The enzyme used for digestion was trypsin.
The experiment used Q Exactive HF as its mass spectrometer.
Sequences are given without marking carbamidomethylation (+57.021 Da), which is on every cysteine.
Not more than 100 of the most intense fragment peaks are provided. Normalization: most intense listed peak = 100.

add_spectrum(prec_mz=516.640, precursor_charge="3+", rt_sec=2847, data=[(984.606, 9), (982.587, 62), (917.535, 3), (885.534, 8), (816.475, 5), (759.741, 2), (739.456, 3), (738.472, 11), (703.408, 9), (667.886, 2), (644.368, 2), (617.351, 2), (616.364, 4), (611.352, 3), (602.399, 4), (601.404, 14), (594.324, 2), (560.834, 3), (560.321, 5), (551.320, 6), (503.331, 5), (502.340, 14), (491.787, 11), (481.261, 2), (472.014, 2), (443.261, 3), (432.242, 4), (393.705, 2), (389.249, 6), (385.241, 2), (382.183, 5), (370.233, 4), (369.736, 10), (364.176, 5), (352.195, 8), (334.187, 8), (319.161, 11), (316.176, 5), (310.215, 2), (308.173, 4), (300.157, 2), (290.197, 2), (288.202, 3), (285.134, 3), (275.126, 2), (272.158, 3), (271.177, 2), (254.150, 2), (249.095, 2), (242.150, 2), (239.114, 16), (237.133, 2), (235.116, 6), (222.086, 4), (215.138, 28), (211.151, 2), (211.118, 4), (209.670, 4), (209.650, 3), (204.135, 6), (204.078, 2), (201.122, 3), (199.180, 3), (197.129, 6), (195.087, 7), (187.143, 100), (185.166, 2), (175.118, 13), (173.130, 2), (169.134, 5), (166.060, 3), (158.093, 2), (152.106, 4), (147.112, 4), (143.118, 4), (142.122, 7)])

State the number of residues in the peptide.
13 residues long.

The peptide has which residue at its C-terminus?
Arginine, R.

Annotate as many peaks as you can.
y1 175.118, y2 288.202, y3 389.249, y4 502.340, y5 601.404, y6 738.472, y6^2 369.736, y7 885.534, y7^2 443.261, y8 982.587, y8^2 491.787, y9^2 560.321, b2 215.138, y1-17 158.093, y2-17 271.177, y9-18^2 551.320, b2-18 197.129, b3-18 310.215, a2 187.143, internal TH-28 211.118, internal HP 235.116, internal HV 237.133, internal TH 239.114, internal FH 285.134, internal ITH-18 334.187, internal ITH 352.195, internal HPF 382.183

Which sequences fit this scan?
TLITHPFHVITLR
Estimated probability: 99%

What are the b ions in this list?
b2.

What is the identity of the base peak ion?
m/z 187.143, ion a2, the first 2 residues (TL), charge 1+, minus CO.

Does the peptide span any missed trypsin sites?
There are none.

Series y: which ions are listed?
y1, y2, y3, y4, y5, y6, y7, y8 and y9.